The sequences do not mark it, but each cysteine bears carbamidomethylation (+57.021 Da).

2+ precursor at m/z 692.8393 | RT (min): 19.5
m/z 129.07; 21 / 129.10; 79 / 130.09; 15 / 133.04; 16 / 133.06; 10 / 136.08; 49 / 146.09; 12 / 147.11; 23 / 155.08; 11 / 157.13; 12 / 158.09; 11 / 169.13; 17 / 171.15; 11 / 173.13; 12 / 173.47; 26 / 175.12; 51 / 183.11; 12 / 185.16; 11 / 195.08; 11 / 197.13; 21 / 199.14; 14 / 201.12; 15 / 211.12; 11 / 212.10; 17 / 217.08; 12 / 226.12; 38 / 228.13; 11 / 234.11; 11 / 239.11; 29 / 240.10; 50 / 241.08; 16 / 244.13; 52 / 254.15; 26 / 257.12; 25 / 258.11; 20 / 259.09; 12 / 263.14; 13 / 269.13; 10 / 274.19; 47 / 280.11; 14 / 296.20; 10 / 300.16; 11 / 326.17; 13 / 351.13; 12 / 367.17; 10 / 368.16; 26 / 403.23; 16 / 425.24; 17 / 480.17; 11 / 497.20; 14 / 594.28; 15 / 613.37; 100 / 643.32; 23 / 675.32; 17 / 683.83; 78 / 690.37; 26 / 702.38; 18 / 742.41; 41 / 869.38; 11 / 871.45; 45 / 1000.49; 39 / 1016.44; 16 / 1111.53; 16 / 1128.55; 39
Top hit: QQQEEQ(deam)PLEVR - 99%
PTMs: deamidation on Q6 | Calculated mass: 1383.6630 Da | Mass error: +0.7 ppm | Share of listed intensity explained: 46% | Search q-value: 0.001
Ion assignments: 158.09 -> y1-NH3, 175.12 -> y1, 239.11 -> b2-H2O, 240.10 -> b2-NH3, 241.08 -> int(EE-H2O), 257.12 -> b2, 258.11 -> int(QE), 259.09 -> int(EE), 274.19 -> y2, 367.17 -> b3-H2O, 368.16 -> b3-NH3, 403.23 -> y3, 497.20 -> b4-NH3, 613.37 -> y5, 683.83 -> p-H2O++, 742.41 -> y6, 871.45 -> y7, 1000.49 -> y8, 1111.53 -> y9-NH3, 1128.55 -> y9

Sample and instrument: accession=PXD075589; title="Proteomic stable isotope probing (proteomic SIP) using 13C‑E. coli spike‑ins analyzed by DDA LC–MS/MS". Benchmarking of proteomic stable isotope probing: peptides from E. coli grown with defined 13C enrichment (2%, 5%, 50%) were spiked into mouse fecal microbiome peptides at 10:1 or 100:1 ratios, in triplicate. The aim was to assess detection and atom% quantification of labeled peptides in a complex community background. Sample conditions: organism: mouse gut microbiome with Escherichia coli spike-in; material: feces peptides spiked with E. coli peptides; treatment: 13C-labeled E. coli peptide spike-in; dose: 2 atom% 13C. Digestion of the proteins employed trypsin. How were the spectra acquired? On Orbitrap Fusion, using HCD.